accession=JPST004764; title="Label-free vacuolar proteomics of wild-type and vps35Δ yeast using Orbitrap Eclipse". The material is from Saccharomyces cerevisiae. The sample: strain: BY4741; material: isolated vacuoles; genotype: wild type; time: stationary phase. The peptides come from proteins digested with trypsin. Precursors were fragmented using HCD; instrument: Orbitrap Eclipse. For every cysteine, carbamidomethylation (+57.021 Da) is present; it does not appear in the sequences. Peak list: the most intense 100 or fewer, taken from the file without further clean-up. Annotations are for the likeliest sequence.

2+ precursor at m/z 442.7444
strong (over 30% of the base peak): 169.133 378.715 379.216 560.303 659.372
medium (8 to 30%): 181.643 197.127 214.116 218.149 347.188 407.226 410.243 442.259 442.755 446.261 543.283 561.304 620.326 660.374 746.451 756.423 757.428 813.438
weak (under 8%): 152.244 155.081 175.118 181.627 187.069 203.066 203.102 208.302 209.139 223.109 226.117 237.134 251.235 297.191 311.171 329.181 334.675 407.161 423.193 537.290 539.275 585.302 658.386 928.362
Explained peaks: 155.081: int. GP | 169.133: int. PV-CO | 197.127: int. PV | 214.116: int. VN | 218.149: y2 | 226.117: b3 | 311.171: int. PVN | 329.181: y3-H2O | 347.188: y3 | 378.715: y7++ | 379.216: y7++ 13C | 407.226: y8++ | 446.261: y4 | 543.283: y5-NH3 | 560.303: y5 | 561.304: y5 13C | 659.372: y6 | 660.374: y6 13C | 756.423: y7 | 757.428: y7 13C | 813.438: y8
Candidate: AGPVNVEAK
Confidence in the match: very high, 99%
Other contenders: none in contention
PTMs: none; Molecular formula: C38H65N11O13; Precursor mass error: -2.4 ppm; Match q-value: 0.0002; Protein: Vacuolar transporter chaperone complex subunit 2 (VTC2, P43585); Taxon: Saccharomyces cerevisiae; Measured neutral mass: 883.474 Da; Cleavage: one end was not made by the enzyme; Order not shown by the fragments: A8-K9